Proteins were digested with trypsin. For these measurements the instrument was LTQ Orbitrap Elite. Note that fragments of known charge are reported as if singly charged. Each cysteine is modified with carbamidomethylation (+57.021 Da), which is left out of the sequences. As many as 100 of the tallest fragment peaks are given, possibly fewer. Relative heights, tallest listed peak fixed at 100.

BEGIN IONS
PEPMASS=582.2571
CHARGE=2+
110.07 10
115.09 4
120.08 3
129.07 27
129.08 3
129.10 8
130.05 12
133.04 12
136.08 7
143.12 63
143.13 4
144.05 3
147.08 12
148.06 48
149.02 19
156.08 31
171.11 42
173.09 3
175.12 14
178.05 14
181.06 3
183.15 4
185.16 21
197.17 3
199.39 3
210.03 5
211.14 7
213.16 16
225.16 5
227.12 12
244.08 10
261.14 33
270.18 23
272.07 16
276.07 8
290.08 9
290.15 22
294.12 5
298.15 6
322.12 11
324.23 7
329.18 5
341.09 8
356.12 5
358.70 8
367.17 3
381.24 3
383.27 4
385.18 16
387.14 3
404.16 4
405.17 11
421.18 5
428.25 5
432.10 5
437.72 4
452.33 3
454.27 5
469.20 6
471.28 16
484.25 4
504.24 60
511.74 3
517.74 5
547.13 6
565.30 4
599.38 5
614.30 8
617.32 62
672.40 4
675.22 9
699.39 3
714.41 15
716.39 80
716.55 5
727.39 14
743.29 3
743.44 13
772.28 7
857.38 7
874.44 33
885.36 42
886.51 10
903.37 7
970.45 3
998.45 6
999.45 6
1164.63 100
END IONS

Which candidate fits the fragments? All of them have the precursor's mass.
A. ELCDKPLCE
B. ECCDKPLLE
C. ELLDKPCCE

Option B: ECCDKPLLE. How many b and y ions match? 2 for A, 10 for B and 2 for C.

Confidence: 99%
Ion assignments: 130.05: y1-H2O; 133.04: immonium C(cam); 148.06: y1; 261.14: y2; 272.07: b2-H2O; 290.08: b2; 324.23: internal PLL; 404.16: internal CDK; 432.10: b3-H2O; 437.72: y7++; 454.27: internal DKPL; 471.28: y4; 517.74: y8++; 547.13: b4-H2O; 599.38: y5; 675.22: b5-H2O; 714.41: y6; 772.28: b6-H2O; 874.44: y7; 885.36: b7-H2O; 903.37: b7; 998.45: b8-H2O; 999.45: b8-H2O isotope